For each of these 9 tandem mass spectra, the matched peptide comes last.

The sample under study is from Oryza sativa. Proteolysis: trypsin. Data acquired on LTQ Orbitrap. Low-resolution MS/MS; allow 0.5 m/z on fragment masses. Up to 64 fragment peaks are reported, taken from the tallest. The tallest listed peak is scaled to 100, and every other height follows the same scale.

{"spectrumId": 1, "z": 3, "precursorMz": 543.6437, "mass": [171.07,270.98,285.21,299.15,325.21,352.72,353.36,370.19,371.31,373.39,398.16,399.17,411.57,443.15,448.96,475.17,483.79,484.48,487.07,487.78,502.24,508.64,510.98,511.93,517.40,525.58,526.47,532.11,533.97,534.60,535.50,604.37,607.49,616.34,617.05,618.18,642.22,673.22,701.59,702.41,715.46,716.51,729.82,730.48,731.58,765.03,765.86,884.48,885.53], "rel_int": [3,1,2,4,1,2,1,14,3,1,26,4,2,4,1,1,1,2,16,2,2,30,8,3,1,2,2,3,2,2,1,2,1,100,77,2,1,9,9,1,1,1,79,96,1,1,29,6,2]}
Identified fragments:
b2 171.07
a5 370.19
b5 398.16
b5 isotope 399.17
y11+++ 411.57
y4 484.48
y14+++ 487.07
y15+++ or y9++ 510.98
y11++ 616.34
y12++ 673.22
y13++ 701.59
y14++ 729.82
y6 730.48
y6 isotope 731.58
y15++ 765.86
y8 884.48
y8 isotope 885.53
Leading candidate: VAGGIPLHPGFVHATR
Chance of being right: 0.99
PTMs: none; Theoretical neutral mass: 1627.8947 Da; Residues the ladder does not order: P6-H8, P9-G10, F11-V12, H13-R16

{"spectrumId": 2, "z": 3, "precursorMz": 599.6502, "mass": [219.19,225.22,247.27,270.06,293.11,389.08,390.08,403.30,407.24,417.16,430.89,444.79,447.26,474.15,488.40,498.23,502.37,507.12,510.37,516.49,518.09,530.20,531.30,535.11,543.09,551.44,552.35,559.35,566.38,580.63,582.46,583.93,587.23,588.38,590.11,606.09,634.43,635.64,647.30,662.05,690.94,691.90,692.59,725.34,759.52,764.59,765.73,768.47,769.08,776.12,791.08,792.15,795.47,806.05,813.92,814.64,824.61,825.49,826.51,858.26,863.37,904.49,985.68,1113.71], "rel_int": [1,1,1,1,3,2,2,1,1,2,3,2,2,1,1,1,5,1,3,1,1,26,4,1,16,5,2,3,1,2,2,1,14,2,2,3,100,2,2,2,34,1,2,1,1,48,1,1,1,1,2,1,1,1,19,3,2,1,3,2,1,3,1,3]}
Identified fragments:
a4 389.08
b5 530.20
b5 isotope 531.30
y16+++ 543.09
a6 559.35
b6 587.23
b6 isotope 588.38
y12++ 606.09
y13++ 634.43
y14++ 690.94
y15++ 764.59
y16++ 813.92
Leading candidate: GIVFLGPPASSMHALGDK
Chance of being right: 0.99
PTMs: none; Theoretical neutral mass: 1795.9291 Da; Residues the ladder does not order: G1-I2, P7-K18

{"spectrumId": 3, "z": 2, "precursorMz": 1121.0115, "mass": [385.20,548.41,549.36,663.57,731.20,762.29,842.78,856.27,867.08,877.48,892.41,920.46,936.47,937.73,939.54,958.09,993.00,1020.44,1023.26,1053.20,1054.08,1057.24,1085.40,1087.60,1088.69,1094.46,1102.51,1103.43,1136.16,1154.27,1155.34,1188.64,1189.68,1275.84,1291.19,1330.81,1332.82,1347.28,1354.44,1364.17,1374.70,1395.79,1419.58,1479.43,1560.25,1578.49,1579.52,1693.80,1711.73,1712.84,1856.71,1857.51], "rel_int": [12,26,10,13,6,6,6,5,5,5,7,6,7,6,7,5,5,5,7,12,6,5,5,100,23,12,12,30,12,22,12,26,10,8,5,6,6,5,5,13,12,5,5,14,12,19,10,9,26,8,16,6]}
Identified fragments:
y3 385.20
y4 548.41
y4 isotope 549.36
y5 663.57
y6 762.29
y7 877.48
b8 1053.20
b8 isotope 1054.08
y9 1087.60
y9 isotope 1088.69
b9 1154.27
b9 isotope 1155.34
y10 1188.64
y10 isotope 1189.68
y11 1374.70
b12 1479.43
b13 1578.49
b13 isotope 1579.52
b14 1693.80
b15 1856.71
b15 isotope 1857.51
Leading candidate: DFIDESC(cam)WTPLDVDYPLR
Chance of being right: 0.90
PTMs: carbamidomethylation on C7; Theoretical neutral mass: 2240.0096 Da; Residues the ladder does not order: D1-C7, P10-L11, P16-R18

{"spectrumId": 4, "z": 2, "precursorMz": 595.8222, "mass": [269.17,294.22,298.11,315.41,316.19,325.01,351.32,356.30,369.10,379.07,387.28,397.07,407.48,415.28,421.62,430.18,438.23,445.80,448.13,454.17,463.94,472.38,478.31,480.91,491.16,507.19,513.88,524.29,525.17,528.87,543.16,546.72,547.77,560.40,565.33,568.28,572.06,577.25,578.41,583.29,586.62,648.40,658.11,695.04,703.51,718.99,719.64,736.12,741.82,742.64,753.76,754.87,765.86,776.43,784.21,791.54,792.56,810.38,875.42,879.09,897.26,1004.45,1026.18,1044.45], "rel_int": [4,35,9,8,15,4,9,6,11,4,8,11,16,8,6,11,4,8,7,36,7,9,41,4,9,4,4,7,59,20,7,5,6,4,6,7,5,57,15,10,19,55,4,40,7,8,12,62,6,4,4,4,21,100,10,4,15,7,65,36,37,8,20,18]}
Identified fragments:
y2 294.22
b3-H2O 298.11
b3 316.19
a4 387.28
b4-H2O 397.07
y3 407.48
b4 415.28
y9++ 438.23
b5-H2O 454.17
b5 472.38
y4 478.31
b6-H2O 525.17
b6 543.16
y5-NH3 560.40
y5 577.25
y5 isotope 578.41
precursor-H2O++ 586.62
y6 648.40
y7 719.64
y8 776.43
b9 784.21
y9 875.42
b10 897.26
y10 1004.45
b11 1044.45
Leading candidate: EGEVGAAVAIFK
Chance of being right: 0.99
PTMs: none; Theoretical neutral mass: 1189.6343 Da; Residues the ladder does not order: E1-G2

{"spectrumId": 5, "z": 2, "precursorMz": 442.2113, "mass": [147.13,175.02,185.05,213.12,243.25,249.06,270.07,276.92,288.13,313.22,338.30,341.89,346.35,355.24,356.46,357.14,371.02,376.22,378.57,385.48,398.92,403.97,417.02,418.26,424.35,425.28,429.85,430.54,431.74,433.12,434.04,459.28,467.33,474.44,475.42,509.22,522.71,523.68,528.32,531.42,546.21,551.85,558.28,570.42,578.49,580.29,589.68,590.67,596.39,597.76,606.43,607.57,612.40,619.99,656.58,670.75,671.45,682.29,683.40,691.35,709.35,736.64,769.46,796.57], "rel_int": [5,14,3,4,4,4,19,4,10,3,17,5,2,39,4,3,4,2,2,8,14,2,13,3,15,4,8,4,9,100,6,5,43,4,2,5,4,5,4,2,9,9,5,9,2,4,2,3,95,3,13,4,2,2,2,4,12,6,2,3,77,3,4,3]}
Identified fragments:
a2 147.13
b2 or y1 175.02
b3-H2O 270.07
b3 288.13
y2 338.30
y5++ 355.24
y6++ 398.92
b4 417.02
precursor-H2O++ 433.12
y3 467.33
b5-H2O 528.32
b5 546.21
y4 596.39
y5 709.35
Leading candidate: SSLEEYR
Chance of being right: 0.99
PTMs: none; Theoretical neutral mass: 882.4083 Da; Residues the ladder does not order: Y6-R7

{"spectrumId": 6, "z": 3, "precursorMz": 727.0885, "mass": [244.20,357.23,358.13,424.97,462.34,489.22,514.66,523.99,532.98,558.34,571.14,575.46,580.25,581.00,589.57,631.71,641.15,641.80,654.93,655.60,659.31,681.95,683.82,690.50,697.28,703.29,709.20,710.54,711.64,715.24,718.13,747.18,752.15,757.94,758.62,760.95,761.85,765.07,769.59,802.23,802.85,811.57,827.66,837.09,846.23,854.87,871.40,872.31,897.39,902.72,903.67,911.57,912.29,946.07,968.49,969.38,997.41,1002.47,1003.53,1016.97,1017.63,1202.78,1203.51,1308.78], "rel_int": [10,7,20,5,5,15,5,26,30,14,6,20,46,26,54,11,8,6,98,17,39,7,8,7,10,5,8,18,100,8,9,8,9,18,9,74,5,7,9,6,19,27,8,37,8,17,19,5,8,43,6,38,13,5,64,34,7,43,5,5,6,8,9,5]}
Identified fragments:
y2 244.20
b3 357.23
y3 358.13
b8++ 489.22
b9-H2O++ 523.99
b9++ 532.98
y5 or y10++ 558.34
b5-H2O or b10-H2O++ 580.25
b10++ 589.57
b11++ 654.93
y6 659.31
b12++ 711.64
b13-H2O++ 752.15
b13++ 760.95
b14-NH3++ or b14-H2O++ 802.85
b14++ 811.57
b15++ 854.87
y8 871.40
y8 isotope 872.31
b16++ 911.57
y16++ 912.29
b17++ 968.49
y9 1002.47
y9 isotope 1003.53
b18++ 1016.97
b11 1308.78
Leading candidate: RISQLLHESLMLVTSLNPK
Chance of being right: 0.99
PTMs: none; Theoretical neutral mass: 2178.2195 Da; Residues the ladder does not order: R1-S3, Q4-E8

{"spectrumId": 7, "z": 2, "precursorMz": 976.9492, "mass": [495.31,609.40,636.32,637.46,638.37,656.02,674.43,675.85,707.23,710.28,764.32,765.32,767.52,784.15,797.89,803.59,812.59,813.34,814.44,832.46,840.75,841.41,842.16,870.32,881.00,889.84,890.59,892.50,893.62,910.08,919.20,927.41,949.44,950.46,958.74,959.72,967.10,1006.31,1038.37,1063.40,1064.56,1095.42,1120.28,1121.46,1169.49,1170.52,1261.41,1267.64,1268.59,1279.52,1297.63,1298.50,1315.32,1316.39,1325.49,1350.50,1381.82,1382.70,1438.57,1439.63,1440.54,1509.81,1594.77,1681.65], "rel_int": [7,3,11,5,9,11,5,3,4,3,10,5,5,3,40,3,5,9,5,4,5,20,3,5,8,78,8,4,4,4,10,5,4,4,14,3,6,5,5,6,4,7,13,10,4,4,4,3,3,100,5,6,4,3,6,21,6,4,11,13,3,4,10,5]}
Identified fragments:
y6-NH3 636.32
y6-NH3 isotope 637.46
b7-H2O 656.02
b7 674.43
y15++ 675.85
y7 710.28
y17++ 797.89
y18++ 841.41
y19++ 889.84
y11 1038.37
y12 1095.42
y14-H2O 1261.41
y14 1279.52
y15 1350.50
y17 1594.77
y18 1681.65
Leading candidate: SSPSPFAPSGPSSGGSGNYGR
Chance of being right: 0.90
PTMs: none; Theoretical neutral mass: 1951.8660 Da; Residues the ladder does not order: P5-F6, P8-S9, P11-G14, G15-R21

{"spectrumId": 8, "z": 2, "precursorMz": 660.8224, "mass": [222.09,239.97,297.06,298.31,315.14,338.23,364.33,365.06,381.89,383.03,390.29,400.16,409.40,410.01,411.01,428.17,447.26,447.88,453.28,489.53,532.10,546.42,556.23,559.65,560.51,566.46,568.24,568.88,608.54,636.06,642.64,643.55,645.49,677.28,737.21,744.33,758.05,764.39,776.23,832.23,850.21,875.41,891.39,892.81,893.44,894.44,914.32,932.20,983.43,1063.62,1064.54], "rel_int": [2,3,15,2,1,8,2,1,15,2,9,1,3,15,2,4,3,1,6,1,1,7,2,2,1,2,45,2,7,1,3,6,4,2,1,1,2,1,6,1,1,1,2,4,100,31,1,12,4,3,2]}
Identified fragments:
b2-H2O 239.97
b3-H2O 297.06
y2 338.23
b4 428.17
y7++ 447.26
y3 453.28
y7 893.44
y7 isotope 894.44
b9 983.43
y9 1063.62
y9 isotope 1064.54
Leading candidate: EQGLPETLDYR
Chance of being right: 0.99
PTMs: none; Theoretical neutral mass: 1319.6357 Da; Residues the ladder does not order: E1-Q2, G3-L4, P5-L8, Y10-R11

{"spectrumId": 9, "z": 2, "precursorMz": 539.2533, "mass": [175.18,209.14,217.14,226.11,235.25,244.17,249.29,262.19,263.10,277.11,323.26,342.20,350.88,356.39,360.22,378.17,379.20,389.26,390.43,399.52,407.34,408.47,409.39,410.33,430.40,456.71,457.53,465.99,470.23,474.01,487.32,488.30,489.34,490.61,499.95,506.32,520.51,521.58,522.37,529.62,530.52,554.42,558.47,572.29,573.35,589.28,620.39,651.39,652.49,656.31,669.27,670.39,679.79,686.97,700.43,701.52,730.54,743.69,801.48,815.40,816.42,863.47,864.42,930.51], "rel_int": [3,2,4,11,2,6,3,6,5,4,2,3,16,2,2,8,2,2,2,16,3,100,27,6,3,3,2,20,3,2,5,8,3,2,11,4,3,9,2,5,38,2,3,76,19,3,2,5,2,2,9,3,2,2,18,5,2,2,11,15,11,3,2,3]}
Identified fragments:
y1 175.18
y2-H2O 244.17
y2 262.19
b2 263.10
y5++ 350.88
b3-H2O 360.22
b3 378.17
b3 isotope 379.20
y6++ 408.47
y7++ 465.99
b4-H2O 488.30
b4 506.32
precursor-H2O++ 530.52
y4 572.29
y4 isotope 573.35
b5-H2O 651.39
b5-H2O isotope 652.49
b5 669.27
b5 isotope 670.39
y5 700.43
y5 isotope 701.52
y6 815.40
b6 816.42
y7 930.51
Leading candidate: FDDKYFSR
Chance of being right: 0.99
PTMs: none; Theoretical neutral mass: 1076.4927 Da; Residues the ladder does not order: none